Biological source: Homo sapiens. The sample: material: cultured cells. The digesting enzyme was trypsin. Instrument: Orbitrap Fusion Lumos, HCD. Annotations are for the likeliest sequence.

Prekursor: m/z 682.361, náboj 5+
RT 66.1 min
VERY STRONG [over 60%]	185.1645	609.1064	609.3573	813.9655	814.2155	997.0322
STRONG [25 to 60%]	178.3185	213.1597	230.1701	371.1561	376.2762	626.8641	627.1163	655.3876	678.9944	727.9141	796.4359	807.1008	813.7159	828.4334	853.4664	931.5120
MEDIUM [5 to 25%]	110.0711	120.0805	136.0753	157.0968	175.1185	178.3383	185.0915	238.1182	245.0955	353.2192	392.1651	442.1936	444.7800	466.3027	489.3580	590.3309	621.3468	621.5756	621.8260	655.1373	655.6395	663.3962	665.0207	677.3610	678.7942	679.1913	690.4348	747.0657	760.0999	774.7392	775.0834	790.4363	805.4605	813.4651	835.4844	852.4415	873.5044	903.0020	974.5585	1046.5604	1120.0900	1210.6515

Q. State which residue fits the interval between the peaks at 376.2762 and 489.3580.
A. The gap amounts to 113.0818; the matching residue is leucine or isoleucine (L/I) at residue mass 113.0841.

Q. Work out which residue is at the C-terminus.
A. K, lysine.

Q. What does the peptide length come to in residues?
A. Residue count: 27.

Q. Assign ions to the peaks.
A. {"376.2762": "y1+ +K(+229.16)", "489.3580": "y2+ +L", "690.4348": "y4+ +NS", "805.4605": "y5+ +D", "663.3962": "y7++ +K(+229.16)Y", "727.9141": "y8++ +E", "796.4359": "y9++ +H", "853.4664": "y10++ +N", "903.0020": "y11++ +V", "931.5120": "y12++ +G", "621.3468": "y12+++", "997.0322": "y13++ +M", "665.0207": "y13+++", "1046.5604": "y14++ +V", "1120.0900": "y15++ +F", "747.0657": "y15+++", "828.4334": "y17+++ +PM(+15.99)", "213.1597": "b2+ +VI", "466.3027": "b5-H2O+", "185.1645": "a2+", "371.1561": "internal-PSAD", "392.1651": "internal-PM(+15.99)F", "442.1936": "internal-PSADA", "110.0711": "imm. H", "120.0805": "imm. F", "136.0753": "imm. Y", "230.1701": "tag ion"}

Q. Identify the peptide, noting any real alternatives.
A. VIISAPSADAPM(+15.99)FVMGVNHEK(+229.16)YDNSLK(+229.16)
Estimated confidence: fairly high, 95%

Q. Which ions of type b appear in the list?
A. b2.